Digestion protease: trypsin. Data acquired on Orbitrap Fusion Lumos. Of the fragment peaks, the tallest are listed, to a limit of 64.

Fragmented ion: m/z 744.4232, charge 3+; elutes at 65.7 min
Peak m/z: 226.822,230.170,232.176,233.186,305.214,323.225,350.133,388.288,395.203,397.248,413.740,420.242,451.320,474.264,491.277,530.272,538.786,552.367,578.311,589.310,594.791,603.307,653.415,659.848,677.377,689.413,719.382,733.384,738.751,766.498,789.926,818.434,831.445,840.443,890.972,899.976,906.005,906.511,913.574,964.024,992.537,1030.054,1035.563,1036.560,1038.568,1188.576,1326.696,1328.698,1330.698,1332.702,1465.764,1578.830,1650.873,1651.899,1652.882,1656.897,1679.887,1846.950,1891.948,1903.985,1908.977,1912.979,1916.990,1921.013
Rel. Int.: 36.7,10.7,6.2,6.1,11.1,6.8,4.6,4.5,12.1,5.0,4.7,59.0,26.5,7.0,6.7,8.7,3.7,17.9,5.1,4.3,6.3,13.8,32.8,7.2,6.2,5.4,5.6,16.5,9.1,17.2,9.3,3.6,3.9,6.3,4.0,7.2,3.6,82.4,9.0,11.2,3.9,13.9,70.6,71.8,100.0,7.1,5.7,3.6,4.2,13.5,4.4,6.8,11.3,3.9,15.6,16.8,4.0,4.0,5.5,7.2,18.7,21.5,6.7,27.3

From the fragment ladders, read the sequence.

The precursor ion (m/z 744.4232, charge 3+) has a neutral mass of 2230.248 Da.

y series | from C-terminus | start H2O + H+ (19.018):
y1 451.320: +432.302 = K(+304.21)
y2 552.367: +101.047 = T
y3 653.415: +101.048 = T
y4 766.498: +113.083 = L/I
y5 913.574: +147.076 = F
Whole peptide (MH+) minus the last y ion: 1317.68 = a stretch of undetermined residues

In the b series, reading runs from the N-terminus and begins at a proton (1.007):
b1 420.242: +419.235 = tentatively D, after taking off the terminal +304.21
b2 491.277: +71.035 = A
b3 578.311: +87.034 = S
b4 677.377: +99.066 = V
b 1465.764: +788.387 = a stretch of undetermined residues
b 1578.830: +113.066 = L/I
b 1679.887: +101.057 = T
Going from the last b ion to the whole peptide (MH+ minus water): 533.36 = maybe K(+304.21) + T; order not shown

Between the cleavages of b 677.377 and y 913.574, by the precursor mass: 641.31 = a stretch of undetermined residues

Sequence with mass gaps: <gap 419.235>ASV<gap 641.31>FLTTK(tmtpro). Leu and Ile weigh the same, so both are written L.

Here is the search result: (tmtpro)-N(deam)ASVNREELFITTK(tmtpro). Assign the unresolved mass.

(tmtpro)-N(deam) accounts for the 419.235 gap (calc. 419.234).
NREEL accounts for the 641.31 gap (calc. 641.313).
The whole peptide comes to 2230.245 Da, against 2230.248 measured.

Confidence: 99%
Annotated peaks:
305.214: intact tag
420.242: b1
451.320: y1
474.264: b6++
491.277: b2
530.272: b7-NH3++
538.786: b7++
552.367: y2
578.311: b3
594.791: b8-NH3++
603.307: b8++
653.415: y3
659.848: b9++
677.377: b4
733.384: b10++
738.751: prec-NH3+++
766.498: y4
789.926: b11++
831.445: b12-H2O++
840.443: b12++
890.972: b13++
906.511: y13++
913.574: y5
1188.576: b8-NH3
1465.764: b10
1578.830: b11
1651.899: a12
1679.887: b12